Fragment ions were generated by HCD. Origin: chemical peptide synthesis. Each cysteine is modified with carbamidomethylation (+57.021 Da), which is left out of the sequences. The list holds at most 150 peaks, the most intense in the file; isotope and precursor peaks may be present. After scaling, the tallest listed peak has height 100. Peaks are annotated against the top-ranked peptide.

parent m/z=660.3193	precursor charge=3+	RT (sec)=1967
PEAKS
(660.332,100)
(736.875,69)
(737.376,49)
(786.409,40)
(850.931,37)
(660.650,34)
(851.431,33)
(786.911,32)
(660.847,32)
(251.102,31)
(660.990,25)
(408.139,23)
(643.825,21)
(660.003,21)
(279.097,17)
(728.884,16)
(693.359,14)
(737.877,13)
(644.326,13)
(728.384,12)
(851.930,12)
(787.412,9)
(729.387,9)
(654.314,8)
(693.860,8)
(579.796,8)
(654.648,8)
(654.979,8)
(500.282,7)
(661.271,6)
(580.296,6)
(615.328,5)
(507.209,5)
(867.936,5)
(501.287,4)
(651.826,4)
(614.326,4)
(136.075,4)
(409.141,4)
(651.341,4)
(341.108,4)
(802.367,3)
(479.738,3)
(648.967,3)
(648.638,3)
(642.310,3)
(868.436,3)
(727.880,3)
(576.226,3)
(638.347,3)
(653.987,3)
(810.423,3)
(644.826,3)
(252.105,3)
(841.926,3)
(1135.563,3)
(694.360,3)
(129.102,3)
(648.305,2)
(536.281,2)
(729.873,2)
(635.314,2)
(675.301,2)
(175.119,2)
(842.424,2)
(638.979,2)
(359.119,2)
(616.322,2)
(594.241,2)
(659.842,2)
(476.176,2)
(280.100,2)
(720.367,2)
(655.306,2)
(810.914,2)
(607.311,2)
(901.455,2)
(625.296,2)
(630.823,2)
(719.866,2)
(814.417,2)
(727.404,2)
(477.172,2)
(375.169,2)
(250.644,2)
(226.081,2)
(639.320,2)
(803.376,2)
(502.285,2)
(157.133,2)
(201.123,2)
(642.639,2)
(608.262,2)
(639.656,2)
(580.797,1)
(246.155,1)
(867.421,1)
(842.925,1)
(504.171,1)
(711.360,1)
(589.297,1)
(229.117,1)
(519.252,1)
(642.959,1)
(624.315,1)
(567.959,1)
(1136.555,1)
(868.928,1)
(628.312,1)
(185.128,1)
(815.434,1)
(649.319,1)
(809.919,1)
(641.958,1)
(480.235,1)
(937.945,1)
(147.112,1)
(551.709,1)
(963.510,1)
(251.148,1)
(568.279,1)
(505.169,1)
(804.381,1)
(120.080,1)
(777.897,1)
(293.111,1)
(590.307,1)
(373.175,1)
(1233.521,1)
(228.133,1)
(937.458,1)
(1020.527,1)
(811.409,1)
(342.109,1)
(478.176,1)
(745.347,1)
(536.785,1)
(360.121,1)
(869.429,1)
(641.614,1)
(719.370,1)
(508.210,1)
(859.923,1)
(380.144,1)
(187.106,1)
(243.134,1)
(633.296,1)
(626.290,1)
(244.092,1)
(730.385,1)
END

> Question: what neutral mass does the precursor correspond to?
Mass (neutral) 1977.936 Da, computed as (m/z − 1.00728) × 3.

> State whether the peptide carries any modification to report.
Negative.

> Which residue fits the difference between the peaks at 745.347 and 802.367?
For a gap of 57.020, the match is glycine (G), with residue mass 57.021.

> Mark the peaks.
175.119	y1 +R
246.155	y2 +A
519.252	y5 +GSE
745.347	y7 +PE
373.175	y7^2+
802.367	y8 +G
479.738	y9^2+ +R
536.281	y10^2+ +L
579.796	y11^2+ +S
643.825	y12^2+ +Q
693.359	y13^2+ +V
736.875	y14^2+ +S
786.409	y15^2+ +V
850.931	y16^2+ +E
279.097	b2 +DY
408.139	b3 +E
507.209	b4 +V
594.241	b5 +S
589.297	b10^2+
635.314	y12-NH3^2+
777.897	y15-NH3^2+
841.926	y16-H2O^2+
576.226	b5-H2O
675.301	b6-H2O
251.102	a2
380.144	a3
654.314	precursor-H2O^3+
187.106	VS internal
201.123	SL internal
228.133	VQ internal
229.117	EV internal
293.111	YE internal
136.075	imm Y
252.105	a2 13C
280.100	b2 13C
409.141	b3 13C
508.210	b4 13C
536.785	y10^2+ 13C
580.296	y11^2+ 13C
580.797	y11^2+ 13C2
644.326	y12^2+ 13C
644.826	y12^2+ 13C2
654.648	precursor-H2O^3+ 13C
654.979	precursor-H2O^3+ 13C2
693.860	y13^2+ 13C
694.360	y13^2+ 13C2
737.376	y14^2+ 13C
737.877	y14^2+ 13C2
786.911	y15^2+ 13C
787.412	y15^2+ 13C2
803.376	y8 13C
804.381	y8 13C2
842.424	y16-H2O^2+ 13C
842.925	y16-H2O^2+ 13C2
851.431	y16^2+ 13C
851.930	y16^2+ 13C2

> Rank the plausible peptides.
DYEVSVQSLRGPEGSEAR
Confidence in the match: 99%

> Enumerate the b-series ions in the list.
b2, b3, b4, b5 and b10.

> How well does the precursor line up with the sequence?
-1.6 ppm, based on a calculated m/z of 660.3203.

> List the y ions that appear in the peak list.
y1, y2, y5, y7, y8, y9, y10, y11, y12, y13, y14, y15 and y16.

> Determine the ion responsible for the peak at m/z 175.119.
You are looking at y1 at m/z 175.119, which corresponds to the last residue (R), charge 1+.